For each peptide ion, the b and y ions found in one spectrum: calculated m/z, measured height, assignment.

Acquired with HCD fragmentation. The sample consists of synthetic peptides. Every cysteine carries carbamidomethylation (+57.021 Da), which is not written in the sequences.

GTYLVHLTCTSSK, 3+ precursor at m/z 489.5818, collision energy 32
147.113,10 "y1"|159.076,25 "b2"|234.145,11 "y2"|321.177,8 "y3"|322.140,3 "b3"|422.225,9 "y4"
435.224,1 "b4"|467.227,100 "y8 2+"|516.761,51 "y9 2+"|573.303,42 "y10 2+"|582.255,12 "y5"|654.834,64 "y11 2+"
683.303,47 "y6"|796.387,57 "y7"|933.446,33 "y8"|1032.514,12 "y9"

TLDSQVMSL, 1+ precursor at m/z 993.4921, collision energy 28
215.139,23 "b2"|219.134,9 "y2"|330.166,48 "b3"|350.174,6 "y3"|417.198,24 "b4"|449.243,6 "y4"
545.257,76 "b5"|577.301,4 "y5"|644.325,100 "b6"|664.333,7 "y6"|775.365,22 "b7"|862.398,10 "b8"

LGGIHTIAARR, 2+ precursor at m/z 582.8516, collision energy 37
171.113,10 "b2"|175.119,100 "y1"|228.134,28 "b3"|290.166,2 "b6 2+"|402.257,3 "y3"|412.746,36 "y7 2+"
469.288,5 "y8 2+"|473.294,11 "y4"|478.277,17 "b5"|495.796,4 "b10 2+"|497.799,9 "y9 2+"|526.310,19 "y10 2+"
579.325,14 "b6"|586.378,11 "y5"|687.426,22 "y6"|692.409,5 "b7"|763.446,4 "b8"|824.485,10 "y7"
990.584,11 "b10"

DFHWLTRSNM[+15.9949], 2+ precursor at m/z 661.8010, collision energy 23
166.053,10 "y1"|263.103,2 "b2"|280.096,4 "y2"|367.128,5 "y3"|400.162,62 "b3"|522.257,4 "b8 2+"
523.229,11 "y4"|530.753,100 "y8 2+"|579.278,11 "b9 2+"|586.241,26 "b4"|604.287,41 "y9 2+"|624.277,27 "y5"
699.325,14 "b5"|737.361,42 "y6"|800.373,4 "b6"|923.440,54 "y7"|956.474,6 "b7"|1043.506,3 "b8"
1060.499,2 "y8"|1157.549,2 "b9"

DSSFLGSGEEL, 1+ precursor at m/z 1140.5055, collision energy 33
132.102,22 "y1"|203.066,35 "b2"|261.145,32 "y2"|290.098,81 "b3"|390.187,14 "y3"|437.167,100 "b4"
447.209,14 "y4"|534.241,24 "y5"|550.251,51 "b5"|591.262,62 "y6"|607.272,24 "b6"|694.304,16 "b7"
704.346,51 "y7"|751.326,11 "b8"|851.415,8 "y8"|880.368,11 "b9"

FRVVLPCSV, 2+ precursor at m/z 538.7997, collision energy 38
118.086,11 "y1"|205.118,22 "y2"|304.177,8 "b2"|356.729,2 "b6 2+"|365.149,6 "y3"|403.245,7 "b3"
462.202,10 "y4"|502.314,32 "b4"|615.398,100 "b5"|712.450,2 "b6"|872.481,8 "b7"|959.513,2 "b8"

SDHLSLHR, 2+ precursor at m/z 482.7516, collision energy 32
175.119,33 "y1"|203.066,2 "b2"|312.178,12 "y2"|340.125,51 "b3"|381.722,85 "y6 2+"|425.262,11 "y3"
439.236,11 "y7 2+"|453.209,10 "b4"|512.294,100 "y4"|540.241,4 "b5"|625.378,82 "y5"|653.325,2 "b6"
762.437,11 "y6"|790.384,2 "b7"

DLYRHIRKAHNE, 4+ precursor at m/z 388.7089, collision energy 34
148.060,81 "y1"|262.103,20 "y2"|377.701,18 "y6 2+"|387.551,37 "y9 3+"|430.911,97 "b10 3+"|434.243,35 "y7 2+"
441.906,100 "y10 3+"|479.600,31 "y11 3+"|502.773,22 "y8 2+"

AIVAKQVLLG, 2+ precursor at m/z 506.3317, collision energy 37
185.128,100 "b2"|189.123,84 "y2"|284.197,44 "b3"|302.207,3 "y3"|355.234,26 "b4"|355.732,2 "b7 2+"
483.329,20 "b5"|529.334,1 "y5"|611.388,53 "b6"|657.429,7 "y6"|710.456,60 "b7"|728.466,6 "y7"
823.540,16 "b8"|827.535,6 "y8"